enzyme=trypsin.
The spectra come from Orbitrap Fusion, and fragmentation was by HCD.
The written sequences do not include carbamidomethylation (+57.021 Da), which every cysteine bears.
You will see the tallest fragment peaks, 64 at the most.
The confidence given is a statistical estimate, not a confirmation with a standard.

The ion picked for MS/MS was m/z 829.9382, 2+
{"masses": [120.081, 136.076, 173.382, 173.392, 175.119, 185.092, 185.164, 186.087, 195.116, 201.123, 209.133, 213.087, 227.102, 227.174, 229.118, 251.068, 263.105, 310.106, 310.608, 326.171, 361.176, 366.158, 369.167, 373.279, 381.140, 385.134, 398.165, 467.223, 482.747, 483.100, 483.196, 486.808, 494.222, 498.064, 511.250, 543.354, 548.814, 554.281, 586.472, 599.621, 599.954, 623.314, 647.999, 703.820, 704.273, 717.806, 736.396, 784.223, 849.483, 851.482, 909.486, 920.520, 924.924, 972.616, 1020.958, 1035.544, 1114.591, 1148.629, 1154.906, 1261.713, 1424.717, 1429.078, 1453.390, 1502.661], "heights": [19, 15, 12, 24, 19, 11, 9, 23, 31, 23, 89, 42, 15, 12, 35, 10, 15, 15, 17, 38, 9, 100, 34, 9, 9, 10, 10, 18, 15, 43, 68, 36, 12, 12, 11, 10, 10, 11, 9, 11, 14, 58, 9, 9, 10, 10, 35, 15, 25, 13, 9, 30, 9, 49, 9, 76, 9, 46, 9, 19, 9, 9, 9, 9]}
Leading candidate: ANPDLLDALIGVYER
Confidence in the match: 0.99
Modified residues: none; Molecular formula: C74H119N19O24; Theoretical neutral mass: 1657.8675 Da; Error: -3.4 ppm; Intensity explained: 32%; Backbone bonds with an ion: 10 of 14; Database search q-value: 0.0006; Precursor neutral mass: 1657.862 Da; Residues whose order the peaks leave open: A1-N2, P3-D4, G11-V12, Y13-E14
Peaks accounted for:
y(9)+	1035.544
y(5)+	623.314
y(10)+	1148.629
PDL internal	326.171
y(6)+	736.396
y(8)+	920.520
y(7)+	849.483
b(2)+	186.087
y(1)+	175.119
y(11)+	1261.713
y(3)+	467.223
imm Y	136.076
b(5)-NH3+	494.222
b(5)+	511.250
PDLLD internal	554.281
b(4)+	398.165
b(4)-NH3+	381.140